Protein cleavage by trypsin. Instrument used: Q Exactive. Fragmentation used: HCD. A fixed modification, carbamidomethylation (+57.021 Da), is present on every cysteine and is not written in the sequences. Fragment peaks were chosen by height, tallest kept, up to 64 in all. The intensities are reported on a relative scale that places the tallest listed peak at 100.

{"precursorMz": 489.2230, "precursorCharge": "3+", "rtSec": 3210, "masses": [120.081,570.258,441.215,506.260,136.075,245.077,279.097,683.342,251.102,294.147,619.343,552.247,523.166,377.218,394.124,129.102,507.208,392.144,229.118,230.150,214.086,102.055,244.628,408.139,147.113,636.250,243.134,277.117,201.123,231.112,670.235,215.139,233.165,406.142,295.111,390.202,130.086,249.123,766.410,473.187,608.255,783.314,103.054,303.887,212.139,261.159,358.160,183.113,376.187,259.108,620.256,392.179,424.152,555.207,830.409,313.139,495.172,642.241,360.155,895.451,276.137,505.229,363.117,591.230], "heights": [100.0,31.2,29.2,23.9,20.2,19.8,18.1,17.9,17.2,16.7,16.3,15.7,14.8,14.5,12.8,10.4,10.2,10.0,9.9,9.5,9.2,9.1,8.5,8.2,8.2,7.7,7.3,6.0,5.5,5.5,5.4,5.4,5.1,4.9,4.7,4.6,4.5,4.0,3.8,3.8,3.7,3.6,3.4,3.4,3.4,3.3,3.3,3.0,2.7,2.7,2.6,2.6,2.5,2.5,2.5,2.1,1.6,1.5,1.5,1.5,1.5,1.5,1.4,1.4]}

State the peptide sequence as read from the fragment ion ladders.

The precursor m/z of 489.2230 at charge 3+ translates to a neutral mass of 1464.647 Da.

y ions read from the C-terminal end; the starting point is water plus a proton (19.018):
y1 147.113: +128.095 = K
y2 294.147: +147.034 = M(+15.99)
y3 441.215: +147.068 = F
y4 570.258: +129.043 = E
y5 683.342: +113.084 = L/I
y6 830.409: +147.067 = F
Remainder from the last y ion to MH+: 635.25 = a stretch of undetermined residues

The b ladder begins at 1.007 (a proton) and is read from the N-terminus:
b2 229.118: +228.111 = maybe D + L/I, or E + V, or M + P; order not shown
b3 392.179: +163.061 = Y
b4 507.208: +115.029 = D
b5 636.250: +129.042 = E
b6 783.314: +147.064 = F

Partial sequence: (228.111 Da)YDEFLEFM[Oxidation]K. I and L are not distinguished.

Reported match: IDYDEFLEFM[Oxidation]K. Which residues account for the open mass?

228.111 = ID (calculated 228.111)
The whole peptide comes to 1464.648 Da, against 1464.647 measured.

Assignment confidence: 0.99
Explained peaks:
m/z 147.113: y1
m/z 294.147: y2
m/z 441.215: y3
m/z 570.258: y4
m/z 683.342: y5
m/z 830.409: y6
m/z 229.118: b2
m/z 392.179: b3
m/z 507.208: b4
m/z 636.250: b5
m/z 783.314: b6
m/z 129.102: y1-H2O
m/z 130.086: y1-NH3
m/z 230.150: y2-CH4SO
m/z 276.137: y2-H2O
m/z 377.218: y3-CH4SO
m/z 506.260: y4-CH4SO
m/z 552.247: y4-H2O
m/z 619.343: y5-CH4SO
m/z 766.410: y6-CH4SO
m/z 895.451: y7-CH4SO
m/z 201.123: a2
m/z 608.255: a5
m/z 215.139: int. LE-CO
m/z 233.165: int. FL-CO
m/z 243.134: int. LE
m/z 245.077: int. DE
m/z 249.123: int. EF-CO
m/z 251.102: int. DY-CO
m/z 259.108: int. EF-H2O
m/z 261.159: int. FL
m/z 277.117: int. EF
m/z 279.097: int. DY
m/z 295.111: int. FM[Oxidation]
m/z 390.202: int. EFL
m/z 392.144: int. DEF
m/z 394.124: int. DYD
m/z 406.142: int. EFM[Oxidation]-H2O
m/z 408.139: int. YDE
m/z 424.152: int. EFM[Oxidation]
m/z 505.229: int. DEFL
m/z 523.166: int. DYDE
m/z 555.207: int. YDEF
m/z 102.055: imm(E)
m/z 120.081: imm(F)
m/z 136.075: imm(Y)